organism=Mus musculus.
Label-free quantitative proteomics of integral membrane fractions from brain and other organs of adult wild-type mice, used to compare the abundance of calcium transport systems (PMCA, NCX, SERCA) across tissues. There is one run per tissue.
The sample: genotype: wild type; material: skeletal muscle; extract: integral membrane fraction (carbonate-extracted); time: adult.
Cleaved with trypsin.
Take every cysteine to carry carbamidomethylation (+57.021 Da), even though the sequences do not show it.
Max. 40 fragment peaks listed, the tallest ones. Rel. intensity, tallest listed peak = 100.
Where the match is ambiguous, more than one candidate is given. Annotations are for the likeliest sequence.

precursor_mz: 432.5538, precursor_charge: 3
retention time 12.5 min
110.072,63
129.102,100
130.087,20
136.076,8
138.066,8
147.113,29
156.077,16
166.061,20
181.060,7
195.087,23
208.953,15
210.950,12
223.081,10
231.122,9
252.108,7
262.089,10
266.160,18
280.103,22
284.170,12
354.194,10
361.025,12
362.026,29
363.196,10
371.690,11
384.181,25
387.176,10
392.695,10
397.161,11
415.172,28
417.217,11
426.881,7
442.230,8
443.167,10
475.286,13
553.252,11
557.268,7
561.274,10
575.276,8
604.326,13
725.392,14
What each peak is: 129.102 y1-H2O, 110.072 imm(H), 147.113 y1, 415.172 a4, 195.087 a2, 280.103 b3, 130.087 y1-NH3, 166.061 b1, 266.160 y2-H2O, 725.392 y6, 284.170 y2, 553.252 b5-H2O, 363.196 y6++, 354.194 y6-H2O++, 262.089 b3-H2O, 223.081 b2, 443.167 b4, 138.066 a1, 136.076 imm(Y), 575.276 b10++, 442.230 internal KPTD, 252.108 a3, 426.881 p-NH3+++
Likeliest peptide: [+27.9949]-HGGYKPTDKHK
How sure: favoured
Also possible: HGGYK[+27.9949]PTDKHK - outside chance
These differ only in where the modification sits.